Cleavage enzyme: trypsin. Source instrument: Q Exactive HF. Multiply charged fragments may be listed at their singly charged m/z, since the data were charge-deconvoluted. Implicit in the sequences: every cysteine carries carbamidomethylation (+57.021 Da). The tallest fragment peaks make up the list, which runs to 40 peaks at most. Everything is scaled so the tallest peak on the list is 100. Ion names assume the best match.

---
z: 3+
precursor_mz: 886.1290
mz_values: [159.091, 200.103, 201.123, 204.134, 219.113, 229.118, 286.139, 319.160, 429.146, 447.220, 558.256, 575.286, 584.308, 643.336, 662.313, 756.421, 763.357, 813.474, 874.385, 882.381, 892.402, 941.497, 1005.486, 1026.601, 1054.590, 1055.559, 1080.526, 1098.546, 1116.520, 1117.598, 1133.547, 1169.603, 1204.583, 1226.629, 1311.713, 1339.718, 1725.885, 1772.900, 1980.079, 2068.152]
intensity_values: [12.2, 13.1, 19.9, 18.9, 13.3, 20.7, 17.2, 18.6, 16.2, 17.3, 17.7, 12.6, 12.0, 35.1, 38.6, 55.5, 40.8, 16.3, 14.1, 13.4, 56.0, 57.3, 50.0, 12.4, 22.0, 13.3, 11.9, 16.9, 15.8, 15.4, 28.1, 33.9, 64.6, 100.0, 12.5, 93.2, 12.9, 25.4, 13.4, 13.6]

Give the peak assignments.
y2 +GK = 204.134 | y3 +N(+0.98) = 319.160 | y4 +Q = 447.220 | y5 +Q = 575.286 | y6 +S = 662.313 | y7 +T = 763.357 | y8 +E = 892.402 | y9 +L = 1005.486 | y10 +Q = 1133.547 | y11 +A = 1204.583 | b5 = 643.336 | b6 +I = 756.421 | b8 +GQ = 941.497 | b9 +I = 1054.590 | b10 +D = 1169.603 | b11 +G = 1226.629 | b12 +L = 1339.718 | y5-NH3 = 558.256 | y8-H2O = 874.385 | y10-NH3 = 1116.520 | int(AQ) = 200.103 | int(ID-CO) = 201.123 | int(ID) = 229.118 | int(IDG) = 286.139

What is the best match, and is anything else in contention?
RVQQMIGQIDGLIAQLETSQQN(+0.98)GK
Posterior probability: 99%
Other possibilities: n/a

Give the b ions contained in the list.
b5, b6, b8, b9, b10, b11 and b12.